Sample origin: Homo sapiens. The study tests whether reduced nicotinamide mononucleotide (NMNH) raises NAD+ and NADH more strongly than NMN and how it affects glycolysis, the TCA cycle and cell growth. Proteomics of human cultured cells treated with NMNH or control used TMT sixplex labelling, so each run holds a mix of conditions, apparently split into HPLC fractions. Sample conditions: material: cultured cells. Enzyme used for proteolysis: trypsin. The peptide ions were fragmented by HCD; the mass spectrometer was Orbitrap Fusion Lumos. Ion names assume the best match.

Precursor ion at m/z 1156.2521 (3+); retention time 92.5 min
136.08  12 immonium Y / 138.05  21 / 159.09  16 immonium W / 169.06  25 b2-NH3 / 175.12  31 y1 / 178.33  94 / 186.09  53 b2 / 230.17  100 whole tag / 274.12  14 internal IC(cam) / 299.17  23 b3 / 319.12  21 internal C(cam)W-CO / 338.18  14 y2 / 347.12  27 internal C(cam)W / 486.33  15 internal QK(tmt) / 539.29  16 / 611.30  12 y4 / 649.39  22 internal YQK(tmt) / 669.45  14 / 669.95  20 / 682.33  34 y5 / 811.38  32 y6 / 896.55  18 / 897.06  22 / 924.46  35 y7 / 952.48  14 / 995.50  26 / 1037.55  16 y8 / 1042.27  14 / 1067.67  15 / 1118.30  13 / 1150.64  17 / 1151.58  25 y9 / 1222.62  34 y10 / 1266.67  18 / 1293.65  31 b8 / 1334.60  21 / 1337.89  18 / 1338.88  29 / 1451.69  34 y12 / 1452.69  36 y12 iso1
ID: GQIC(cam)WYQK(tmt)PGVGLDAINDANLLEAC(cam)IYR
Estimated confidence: 90%
Chemical formula: C151[13C]4H241N40[15N]O45S2 | Explained intensity: 63% | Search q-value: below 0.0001 | Protein: Farnesyl pyrophosphate synthase (FDPS, P14324) | Residues: 180-207 | Species: Homo sapiens | Residues the ladder does not order: G1-Q2, C4-K8, P9-I16, N17-D18, C25-I26